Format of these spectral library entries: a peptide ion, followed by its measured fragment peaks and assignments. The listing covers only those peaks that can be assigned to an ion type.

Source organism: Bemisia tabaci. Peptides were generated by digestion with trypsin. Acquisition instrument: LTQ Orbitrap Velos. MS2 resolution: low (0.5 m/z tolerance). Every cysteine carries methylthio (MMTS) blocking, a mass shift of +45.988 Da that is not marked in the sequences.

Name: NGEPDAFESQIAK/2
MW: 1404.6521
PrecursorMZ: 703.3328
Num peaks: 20
301.4 231 b3
459.4 21 y4
546.3 44 y5
553.4 387 y10^2
567.3 31 b6-17
584.2 18 b6
646.4 29 y12^2
675.3 79 y6
676.4 22 y6 iso1
714.3 21 b7-17
731.3 18 b7
822.4 99 y7
823.4 34 y7 iso1
893.4 41 y8
894.5 18 y8 iso1
1008.5 20 y9
1105.4 999 y10
1106.4 474 y10 iso1
1188.4 19 b11
1189.4 17 b11 iso1
Est. probability: 0.99

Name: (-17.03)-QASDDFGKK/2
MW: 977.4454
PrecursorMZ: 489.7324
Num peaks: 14
147.1 72 y1
270.3 105 b3
332.6 175 y3
385.4 171 b4
399.1 374 y7^2
462.5 82 y4-17
479.4 999 y4
500.2 288 b5
594.3 729 y5
595.3 194 y5 iso1
619.3 63 a6
691.4 71 y6-18
704.2 95 b7
709.3 126 y6
Est. probability: 0.99

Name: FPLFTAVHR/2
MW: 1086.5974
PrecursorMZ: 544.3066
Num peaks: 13
217.1 146 a2
245.2 123 b2
470.9 999 y8^2
482.3 193 y4
505.3 151 b4
535.1 790 prec-18^2
583.3 510 y5
584.3 148 y5 iso1
730.4 649 y6
731.3 236 y6 iso1
843.4 422 y7
844.4 225 y7 iso1
913.4 84 b8
Est. probability: 0.99